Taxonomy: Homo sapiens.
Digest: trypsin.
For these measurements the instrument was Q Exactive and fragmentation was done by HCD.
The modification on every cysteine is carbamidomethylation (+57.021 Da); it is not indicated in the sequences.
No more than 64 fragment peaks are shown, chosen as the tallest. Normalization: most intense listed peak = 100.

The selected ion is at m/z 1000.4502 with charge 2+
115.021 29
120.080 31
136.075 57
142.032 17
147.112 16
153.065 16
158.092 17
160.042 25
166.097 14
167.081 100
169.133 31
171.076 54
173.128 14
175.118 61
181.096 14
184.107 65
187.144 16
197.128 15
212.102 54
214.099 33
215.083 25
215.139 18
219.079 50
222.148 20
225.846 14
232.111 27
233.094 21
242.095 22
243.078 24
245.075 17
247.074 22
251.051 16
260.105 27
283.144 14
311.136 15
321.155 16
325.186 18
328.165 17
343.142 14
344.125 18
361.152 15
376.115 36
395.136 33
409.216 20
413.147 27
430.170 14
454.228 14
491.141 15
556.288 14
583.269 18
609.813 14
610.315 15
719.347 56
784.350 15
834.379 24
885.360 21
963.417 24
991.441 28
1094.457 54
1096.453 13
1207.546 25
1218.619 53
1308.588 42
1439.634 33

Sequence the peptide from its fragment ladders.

For precursor m/z 1000.4502 and charge 2+: neutral mass 1998.886 Da.

We read the y series from the C-terminus, starting from water plus a proton (19.018):
y1 175.118: +156.100 = R
y3 409.216: +234.098 = tentatively A + Y, or F + S, or H + P, order unknown
y4 556.288: +147.072 = F
y5 719.347: +163.059 = Y
y6 834.379: +115.032 = D
y7 963.417: +129.038 = E
y8 1094.457: +131.040 = M
y9 1207.546: +113.089 = L/I
y10 1308.588: +101.042 = T
y11 1439.634: +131.046 = M
The whole peptide (MH+) lies 560.26 above the last y ion, matching unidentified residues

b ions read from the N-terminal end; the starting point is a proton (1.007):
b2 260.105: +259.098 = tentatively C(+57.02) + V, or M + Q, order unknown
b3 361.152: +101.047 = T

Given the precursor mass, the b ion at 361.152 and the y ion at 1439.634 break bonds that are 200.11 apart: tentatively L/I + S, or T + V, order unknown

These singly charged ions give only part of the sequence: (259.098 Da)T(200.11 Da)MTLMEDYF(234.098 Da)R. I and L are not distinguished.

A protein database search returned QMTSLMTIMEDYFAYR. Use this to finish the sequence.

259.098: QM, 259.099 by calculation
200.11: SL, 200.116 by calculation
234.098: AY, 234.100 by calculation
Whole peptide: calculated 1998.889 Da, measured 1998.886.

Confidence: very high
Assignments: 175.118 y1; 409.216 y3; 556.288 y4; 719.347 y5; 834.379 y6; 963.417 y7; 1094.457 y8; 1207.546 y9; 1308.588 y10; 1439.634 y11; 260.105 b2; 361.152 b3; 158.092 y1-NH3; 321.155 y2-NH3; 242.095 b2-H2O; 243.078 b2-NH3; 343.142 b3-H2O; 344.125 b3-NH3; 430.170 b4-H2O; 232.111 a2; 991.441 precursor-H2O 2+; 376.115 int MED; 120.080 imm F; 136.075 imm Y